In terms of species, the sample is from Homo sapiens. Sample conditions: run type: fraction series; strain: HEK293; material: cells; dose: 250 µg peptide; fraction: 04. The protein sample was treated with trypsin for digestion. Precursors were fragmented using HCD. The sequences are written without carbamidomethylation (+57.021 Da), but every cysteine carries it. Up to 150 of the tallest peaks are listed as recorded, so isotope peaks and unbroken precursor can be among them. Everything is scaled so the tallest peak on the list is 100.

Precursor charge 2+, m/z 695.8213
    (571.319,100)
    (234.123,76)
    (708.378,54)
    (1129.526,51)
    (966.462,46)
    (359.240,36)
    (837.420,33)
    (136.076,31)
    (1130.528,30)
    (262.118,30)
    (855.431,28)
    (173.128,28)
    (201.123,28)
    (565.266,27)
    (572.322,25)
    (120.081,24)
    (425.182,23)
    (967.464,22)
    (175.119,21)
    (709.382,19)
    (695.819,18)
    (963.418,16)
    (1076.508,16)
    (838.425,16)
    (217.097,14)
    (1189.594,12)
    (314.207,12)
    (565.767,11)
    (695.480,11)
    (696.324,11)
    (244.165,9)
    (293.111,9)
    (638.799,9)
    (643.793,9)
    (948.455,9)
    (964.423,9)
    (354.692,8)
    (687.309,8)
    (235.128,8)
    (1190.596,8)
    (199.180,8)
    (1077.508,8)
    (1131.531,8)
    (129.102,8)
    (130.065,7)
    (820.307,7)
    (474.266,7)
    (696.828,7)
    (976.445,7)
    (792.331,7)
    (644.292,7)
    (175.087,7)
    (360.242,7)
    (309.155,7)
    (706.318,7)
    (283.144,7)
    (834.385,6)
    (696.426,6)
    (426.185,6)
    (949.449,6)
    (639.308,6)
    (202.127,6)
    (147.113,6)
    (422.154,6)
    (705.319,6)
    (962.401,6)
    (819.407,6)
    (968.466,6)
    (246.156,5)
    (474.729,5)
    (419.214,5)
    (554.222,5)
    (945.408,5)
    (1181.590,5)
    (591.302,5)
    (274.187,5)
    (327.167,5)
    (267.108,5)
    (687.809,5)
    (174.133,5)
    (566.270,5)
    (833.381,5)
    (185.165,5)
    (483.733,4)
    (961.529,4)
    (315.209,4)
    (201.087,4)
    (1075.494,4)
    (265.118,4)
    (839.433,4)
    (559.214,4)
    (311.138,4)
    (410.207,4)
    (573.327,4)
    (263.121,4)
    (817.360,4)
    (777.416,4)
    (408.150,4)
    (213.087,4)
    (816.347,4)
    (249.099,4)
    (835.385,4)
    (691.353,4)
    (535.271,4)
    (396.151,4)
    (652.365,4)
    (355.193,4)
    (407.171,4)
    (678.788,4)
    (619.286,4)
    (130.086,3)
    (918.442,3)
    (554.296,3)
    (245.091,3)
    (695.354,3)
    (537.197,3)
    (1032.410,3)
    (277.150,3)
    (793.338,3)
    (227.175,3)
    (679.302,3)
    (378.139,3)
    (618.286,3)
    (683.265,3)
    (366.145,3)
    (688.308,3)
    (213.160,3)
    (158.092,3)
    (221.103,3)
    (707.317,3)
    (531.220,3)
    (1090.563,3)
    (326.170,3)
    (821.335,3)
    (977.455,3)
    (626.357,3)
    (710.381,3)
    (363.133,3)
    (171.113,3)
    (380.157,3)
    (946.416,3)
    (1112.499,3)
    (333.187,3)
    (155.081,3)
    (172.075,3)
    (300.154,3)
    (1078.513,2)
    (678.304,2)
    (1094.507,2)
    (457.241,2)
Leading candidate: NFYQ(deam)EHPDLAR
Est. probability: 99%
Close rivals: none close
Theoretical neutral mass: 1389.6313 Da | Neutral mass: 1389.628 Da | Order taken from the database: none
Fragment ions: 571.319 -> y(5) | 234.123 -> a(2) | 708.378 -> y(6) | 1129.526 -> y(9) | 966.462 -> y(8) | 359.240 -> y(3) | 837.420 -> y(7) | 136.076 -> immonium Y | 1130.528 -> y(9) 13C | 262.118 -> b(2) | 565.266 -> y(9)^2 | 572.322 -> y(5) 13C | 120.081 -> immonium F | 425.182 -> b(3) | 967.464 -> y(8) 13C | 175.119 -> y(1) | 709.382 -> y(6) 13C | 695.819 -> prec^2 | 838.425 -> y(7) 13C | 565.767 -> y(9)^2 13C | 696.324 -> prec^2 13C | 293.111 -> internal-YQ(deam) | 638.799 -> y(10)^2 | 948.455 -> y(8)-H2O | 354.692 -> y(6)^2 | 687.309 -> prec-NH3^2 | 235.128 -> a(2) 13C | 1131.531 -> y(9) 13C2 | 474.266 -> y(4) | 696.828 -> prec^2 13C2 | 360.242 -> y(3) 13C | 283.144 -> internal-FY-CO | 426.185 -> b(3) 13C | 422.154 -> internal-YQ(deam)E | 819.407 -> y(7)-H2O | 968.466 -> y(8) 13C2 | 246.156 -> y(2) | 474.729 -> y(8)-H2O^2 | 419.214 -> y(7)^2 | 554.222 -> b(4) | 267.108 -> internal-EH | 687.809 -> prec-NH3^2 13C | 566.270 -> y(9)^2 13C2 | 483.733 -> y(8)^2 | 265.118 -> internal-YQ(deam)-CO | 839.433 -> y(7) 13C2 | 559.214 -> internal-YQ(deam)EH | 311.138 -> internal-FY | 410.207 -> y(7)-H2O^2 | 573.327 -> y(5) 13C2 | 263.121 -> b(2) 13C | 408.150 -> b(3)-NH3 | 213.087 -> internal-PD | 249.099 -> internal-EH-H2O | 691.353 -> y(6)-NH3 | 396.151 -> internal-Q(deam)EH | 355.193 -> y(6)^2 13C | 407.171 -> b(3)-H2O | 554.296 -> y(5)-NH3 | 245.091 -> b(2)-NH3 | 537.197 -> b(4)-NH3 | 1032.410 -> b(8) | 378.139 -> internal-Q(deam)EH-H2O | 683.265 -> b(5) | 688.308 -> prec-NH3^2 13C2 | 158.092 -> y(1)-NH3 | 326.170 -> internal-PDL | 710.381 -> y(6) 13C2 | 1112.499 -> y(9)-NH3 | 300.154 -> internal-DLA | 457.241 -> y(4)-NH3